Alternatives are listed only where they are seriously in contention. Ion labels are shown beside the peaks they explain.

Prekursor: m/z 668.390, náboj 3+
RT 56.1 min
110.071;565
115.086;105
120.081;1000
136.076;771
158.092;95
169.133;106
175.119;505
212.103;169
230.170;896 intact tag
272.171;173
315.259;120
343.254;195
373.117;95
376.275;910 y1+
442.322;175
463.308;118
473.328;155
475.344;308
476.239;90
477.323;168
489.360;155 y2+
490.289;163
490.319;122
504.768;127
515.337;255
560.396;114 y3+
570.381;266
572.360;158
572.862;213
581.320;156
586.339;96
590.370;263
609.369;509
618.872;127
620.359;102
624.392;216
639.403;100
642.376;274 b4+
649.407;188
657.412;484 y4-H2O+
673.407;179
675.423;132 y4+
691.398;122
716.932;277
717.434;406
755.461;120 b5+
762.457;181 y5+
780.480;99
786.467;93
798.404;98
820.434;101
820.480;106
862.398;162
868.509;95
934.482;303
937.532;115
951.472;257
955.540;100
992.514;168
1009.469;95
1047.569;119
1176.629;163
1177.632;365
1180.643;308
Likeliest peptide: (tmt)-GNIQLTNSAISDALK(tmt)
Certainty: firm
Monoisotopic mass: 2002.1464 Da | Bond coverage: 7 of 14 | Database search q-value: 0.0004 | From protein: Interferon-inducible GTPase 1 (Iigp1, Q9QZ85) | Protein positions: 49-63 | Organism: Mus musculus | Stretches of unproven order: G1-Q4, T6-I10

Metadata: The material is from Mus musculus. Experimental condition: strain: C57BL/6N; sex: male and female mixed in TMT set. Digestion protease: trypsin. Mass spectrometer: Orbitrap Exploris 240. Fragmentation method: HCD.